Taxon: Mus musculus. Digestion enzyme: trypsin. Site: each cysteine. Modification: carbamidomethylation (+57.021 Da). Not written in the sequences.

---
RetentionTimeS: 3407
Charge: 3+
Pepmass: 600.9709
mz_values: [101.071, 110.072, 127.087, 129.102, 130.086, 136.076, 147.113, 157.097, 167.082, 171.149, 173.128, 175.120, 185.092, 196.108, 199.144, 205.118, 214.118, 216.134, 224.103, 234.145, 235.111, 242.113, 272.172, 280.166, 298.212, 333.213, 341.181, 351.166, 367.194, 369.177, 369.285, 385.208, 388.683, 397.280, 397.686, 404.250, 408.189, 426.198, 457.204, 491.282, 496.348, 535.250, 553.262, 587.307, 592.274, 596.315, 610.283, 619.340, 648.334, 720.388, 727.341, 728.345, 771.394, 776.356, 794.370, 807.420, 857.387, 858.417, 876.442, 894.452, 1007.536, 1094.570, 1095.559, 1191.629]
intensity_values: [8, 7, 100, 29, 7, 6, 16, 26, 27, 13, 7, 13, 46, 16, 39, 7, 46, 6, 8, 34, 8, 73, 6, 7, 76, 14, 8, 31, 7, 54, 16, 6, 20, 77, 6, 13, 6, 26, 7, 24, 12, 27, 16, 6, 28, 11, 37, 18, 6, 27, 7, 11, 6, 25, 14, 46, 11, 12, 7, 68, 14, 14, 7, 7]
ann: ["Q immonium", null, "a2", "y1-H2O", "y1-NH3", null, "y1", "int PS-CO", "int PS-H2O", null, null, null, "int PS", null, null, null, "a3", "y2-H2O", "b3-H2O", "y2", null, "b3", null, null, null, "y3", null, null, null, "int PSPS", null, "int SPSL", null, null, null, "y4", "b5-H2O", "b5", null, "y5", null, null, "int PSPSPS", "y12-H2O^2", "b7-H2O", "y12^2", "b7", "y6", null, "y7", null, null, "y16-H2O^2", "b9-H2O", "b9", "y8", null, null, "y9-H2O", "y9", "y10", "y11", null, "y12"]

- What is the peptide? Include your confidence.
  GPSPSPSPSLSSTQSAVSK
How sure: 95%

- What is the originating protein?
  NADH dehydrogenase [ubiquinone] iron-sulfur protein 7, mitochondrial (Ndufs7, Q9DC70), residues 35 to 53.

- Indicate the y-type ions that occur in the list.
  y1, y2, y3, y4, y5, y6, y7, y8, y9, y10, y11 and y12.

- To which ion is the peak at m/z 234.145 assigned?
  m/z 234.145 is labelled y2, which refers to the last 2 residues (SK), charge 1+.